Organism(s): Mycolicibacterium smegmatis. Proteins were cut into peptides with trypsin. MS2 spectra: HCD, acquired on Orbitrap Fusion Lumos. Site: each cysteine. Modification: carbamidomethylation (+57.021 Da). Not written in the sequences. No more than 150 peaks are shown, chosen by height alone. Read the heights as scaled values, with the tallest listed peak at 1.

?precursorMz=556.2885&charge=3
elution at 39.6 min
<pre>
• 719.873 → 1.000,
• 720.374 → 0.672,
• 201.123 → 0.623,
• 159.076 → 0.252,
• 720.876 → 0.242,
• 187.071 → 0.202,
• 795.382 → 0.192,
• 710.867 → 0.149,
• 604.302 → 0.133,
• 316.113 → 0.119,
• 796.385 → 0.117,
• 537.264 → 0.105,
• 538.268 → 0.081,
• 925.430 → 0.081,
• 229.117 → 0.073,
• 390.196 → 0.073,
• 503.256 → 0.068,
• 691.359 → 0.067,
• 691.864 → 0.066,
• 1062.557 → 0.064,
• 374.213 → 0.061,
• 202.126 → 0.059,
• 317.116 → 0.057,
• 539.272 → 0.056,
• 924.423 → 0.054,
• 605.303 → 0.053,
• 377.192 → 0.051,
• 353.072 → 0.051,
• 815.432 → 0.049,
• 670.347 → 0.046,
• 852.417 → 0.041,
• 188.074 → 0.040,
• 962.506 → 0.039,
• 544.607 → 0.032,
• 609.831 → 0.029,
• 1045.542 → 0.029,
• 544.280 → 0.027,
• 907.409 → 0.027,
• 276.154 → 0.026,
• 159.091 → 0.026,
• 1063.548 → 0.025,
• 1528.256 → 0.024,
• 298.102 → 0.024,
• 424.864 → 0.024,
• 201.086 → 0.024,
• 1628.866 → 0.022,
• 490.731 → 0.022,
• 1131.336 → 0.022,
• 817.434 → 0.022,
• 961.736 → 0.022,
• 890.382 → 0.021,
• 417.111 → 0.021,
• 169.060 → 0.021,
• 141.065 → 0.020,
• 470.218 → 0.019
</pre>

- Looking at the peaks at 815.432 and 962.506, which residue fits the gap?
  The residue matching the gap of 147.074 is phenylalanine (F), residue mass 147.068.

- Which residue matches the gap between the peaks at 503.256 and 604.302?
  A difference of 101.046 is observed; it matches threonine (T), residue mass 101.048.

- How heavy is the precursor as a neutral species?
  Multiplying (m/z − 1.00728) by 3 gives a neutral mass of 1665.844 Da.

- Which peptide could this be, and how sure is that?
  DLGYRPLFTTEQAR, very high, 99%

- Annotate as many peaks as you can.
  374.213 (y3), 503.256 (y4), 604.302 (y5), 852.417 (y7), 1062.557 (y9), 609.831 (y10++), 691.359 (y11++), 719.873 (y12++), 229.117 (b2), 815.432 (b7), 962.506 (b8), 710.867 (y12-H2O++), 1045.542 (b9-H2O), 201.123 (a2), 377.192 (int GYR), 202.126 (a2 13C), 605.303 (y5 13C), 691.864 (y11++ 13C), 720.374 (y12++ 13C), 720.876 (y12++ 13C2)

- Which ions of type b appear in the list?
  b2, b7 and b8.

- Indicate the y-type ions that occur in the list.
  y3, y4, y5, y7, y9, y10, y11 and y12.